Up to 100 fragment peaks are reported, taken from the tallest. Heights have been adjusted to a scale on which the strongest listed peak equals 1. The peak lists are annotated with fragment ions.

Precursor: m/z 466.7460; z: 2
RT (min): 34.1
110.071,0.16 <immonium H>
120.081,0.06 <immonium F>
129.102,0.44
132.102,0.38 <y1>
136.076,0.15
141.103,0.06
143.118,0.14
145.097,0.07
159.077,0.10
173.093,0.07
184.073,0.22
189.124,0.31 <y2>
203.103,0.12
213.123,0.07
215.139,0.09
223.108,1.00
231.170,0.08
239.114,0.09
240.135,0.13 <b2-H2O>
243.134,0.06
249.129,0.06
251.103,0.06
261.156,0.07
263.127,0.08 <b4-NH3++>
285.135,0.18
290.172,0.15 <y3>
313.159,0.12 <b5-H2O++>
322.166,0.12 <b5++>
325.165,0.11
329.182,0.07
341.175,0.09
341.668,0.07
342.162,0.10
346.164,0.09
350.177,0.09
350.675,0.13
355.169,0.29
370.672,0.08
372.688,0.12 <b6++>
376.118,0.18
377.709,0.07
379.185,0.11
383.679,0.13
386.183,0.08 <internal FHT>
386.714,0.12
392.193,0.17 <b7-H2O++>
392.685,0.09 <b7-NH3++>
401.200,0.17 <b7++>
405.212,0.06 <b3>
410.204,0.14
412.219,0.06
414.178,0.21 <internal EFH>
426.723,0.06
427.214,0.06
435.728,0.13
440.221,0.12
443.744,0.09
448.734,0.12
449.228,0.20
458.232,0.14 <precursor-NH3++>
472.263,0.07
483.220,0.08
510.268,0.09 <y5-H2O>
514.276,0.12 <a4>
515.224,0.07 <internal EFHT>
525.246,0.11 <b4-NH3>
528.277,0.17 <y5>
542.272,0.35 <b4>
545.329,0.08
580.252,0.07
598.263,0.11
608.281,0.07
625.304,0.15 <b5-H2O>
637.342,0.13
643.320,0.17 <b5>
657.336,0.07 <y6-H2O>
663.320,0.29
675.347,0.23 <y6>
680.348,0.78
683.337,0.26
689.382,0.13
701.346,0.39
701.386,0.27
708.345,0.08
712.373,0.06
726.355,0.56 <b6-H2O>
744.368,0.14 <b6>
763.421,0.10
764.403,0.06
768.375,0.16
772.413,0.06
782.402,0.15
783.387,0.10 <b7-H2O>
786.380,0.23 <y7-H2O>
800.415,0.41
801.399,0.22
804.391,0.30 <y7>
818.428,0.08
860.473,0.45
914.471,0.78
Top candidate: KEFHTTGL (99%)
Molecular formula: C42H65N11O13
Calculated monoisotopic mass: 931.4763 Da
Bonds covered: 7 of 7
Order not shown by the fragments: none

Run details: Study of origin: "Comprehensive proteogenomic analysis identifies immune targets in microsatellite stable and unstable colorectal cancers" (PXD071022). The specimen is from Homo sapiens. Conditions of this sample: material: primary tumor tissue (large intestine); clinical group: colorectal adenocarcinoma; extract: HLA class I peptides (W6/32 immunoprecipitation). Data were acquired on peptides that had not been treated with a protease. Spectra were acquired on Orbitrap Ascend.